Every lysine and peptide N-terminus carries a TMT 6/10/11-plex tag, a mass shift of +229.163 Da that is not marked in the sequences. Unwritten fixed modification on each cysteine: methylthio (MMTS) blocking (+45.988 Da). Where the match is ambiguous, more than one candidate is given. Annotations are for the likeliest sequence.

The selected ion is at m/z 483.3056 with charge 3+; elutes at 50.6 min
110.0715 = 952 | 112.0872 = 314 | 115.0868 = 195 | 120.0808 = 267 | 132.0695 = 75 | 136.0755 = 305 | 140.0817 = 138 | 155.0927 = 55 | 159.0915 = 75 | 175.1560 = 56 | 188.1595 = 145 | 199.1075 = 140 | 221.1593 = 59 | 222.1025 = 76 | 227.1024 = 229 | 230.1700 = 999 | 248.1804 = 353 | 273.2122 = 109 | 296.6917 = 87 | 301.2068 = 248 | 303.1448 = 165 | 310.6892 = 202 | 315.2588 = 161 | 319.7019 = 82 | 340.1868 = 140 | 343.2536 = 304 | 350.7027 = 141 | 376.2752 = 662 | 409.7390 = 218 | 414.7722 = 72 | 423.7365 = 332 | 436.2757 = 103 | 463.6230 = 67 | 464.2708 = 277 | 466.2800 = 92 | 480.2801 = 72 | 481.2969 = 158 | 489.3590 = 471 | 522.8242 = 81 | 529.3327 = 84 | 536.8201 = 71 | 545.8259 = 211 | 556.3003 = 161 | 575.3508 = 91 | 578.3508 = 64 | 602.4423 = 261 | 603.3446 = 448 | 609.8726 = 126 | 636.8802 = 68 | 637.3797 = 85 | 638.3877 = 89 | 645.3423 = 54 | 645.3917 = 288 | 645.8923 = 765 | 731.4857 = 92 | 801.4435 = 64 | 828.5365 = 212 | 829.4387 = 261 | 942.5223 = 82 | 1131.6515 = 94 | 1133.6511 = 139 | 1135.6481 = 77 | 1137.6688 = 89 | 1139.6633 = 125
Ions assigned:
ion	m/z
tag ion	230.1700
y(1)	376.2752
y(2)	489.3590
b(3)-17	603.3446
b(5)^2+	423.7365
immonium R-17	112.0872
immonium Y	136.0755
b(2)	464.2708
y(3)	602.4423
b(5)-17	829.4387
b(1)	301.2068
y(5)	828.5365
b(3)^2+	310.6892
b(4)-17^2+	350.7027
int(PEL)	340.1868
a(1)	273.2122
a(2)	436.2757
y(4)	731.4857
b(6)-17	942.5223
b(6)^2+	480.2801
y(5)^2+	414.7722
b(7)^2+	536.8201
Call: AYRPELIK
Estimated confidence: 99%
Explained intensity: 46%
Bonds covered: 7 of 7
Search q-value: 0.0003
Organism: Oryctolagus cuniculus
Order not shown by the fragments: none

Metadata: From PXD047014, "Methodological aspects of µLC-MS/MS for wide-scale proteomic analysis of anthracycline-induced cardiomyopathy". The sample material stems from Oryctolagus cuniculus. Conditions of this sample: strain: New Zealand White; material: left ventricular myocardium; tmt channels: daunorubicin-treated and saline control, 3 animals each. Protease: trypsin. The measurements used Q Exactive as the mass spectrometer and HCD for fragmentation.